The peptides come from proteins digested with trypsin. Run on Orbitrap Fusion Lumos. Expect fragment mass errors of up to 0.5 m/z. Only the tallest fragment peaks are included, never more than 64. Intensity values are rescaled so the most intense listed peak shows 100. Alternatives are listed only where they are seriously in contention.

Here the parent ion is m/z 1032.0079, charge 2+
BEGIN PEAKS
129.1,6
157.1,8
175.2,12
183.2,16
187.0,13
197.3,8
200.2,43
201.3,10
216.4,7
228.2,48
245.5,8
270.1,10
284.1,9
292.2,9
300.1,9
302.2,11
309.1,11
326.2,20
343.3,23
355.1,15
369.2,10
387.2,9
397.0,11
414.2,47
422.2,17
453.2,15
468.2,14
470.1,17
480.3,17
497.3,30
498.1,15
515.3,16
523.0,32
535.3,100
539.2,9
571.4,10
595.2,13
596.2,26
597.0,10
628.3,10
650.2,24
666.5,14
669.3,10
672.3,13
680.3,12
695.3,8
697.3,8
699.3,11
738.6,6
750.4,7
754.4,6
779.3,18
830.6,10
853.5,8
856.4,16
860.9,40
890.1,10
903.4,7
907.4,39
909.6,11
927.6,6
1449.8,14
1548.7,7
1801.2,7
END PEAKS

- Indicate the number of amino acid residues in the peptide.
  18 residues.

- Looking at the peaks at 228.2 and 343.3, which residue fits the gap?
  Observed 115.1, residue mass 115.0, matched to aspartate (D).

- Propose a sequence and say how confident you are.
  1. NLDATVTALKEQEDIC(+57.02)SR	confident

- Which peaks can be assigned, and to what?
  {"y1-H2O": 157.1, "y1": 175.2, "a2": 200.2, "b2": 228.2, "b3-NH3": 326.2, "b3": 343.3, "b4-NH3": 397.0, "b4": 414.2, "y3": 422.2, "b5-H2O": 497.3, "b5": 515.3, "y4": 535.3, "b6-H2O": 596.2, "b6-H2O 13C": 597.0, "y5": 650.2, "b7-H2O": 697.3, "y6": 779.3, "y15++": 860.9, "y7": 907.4, "y16-H2O++": 909.6, "y12": 1449.8, "y13": 1548.7}

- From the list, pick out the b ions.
  b2, b3, b4 and b5.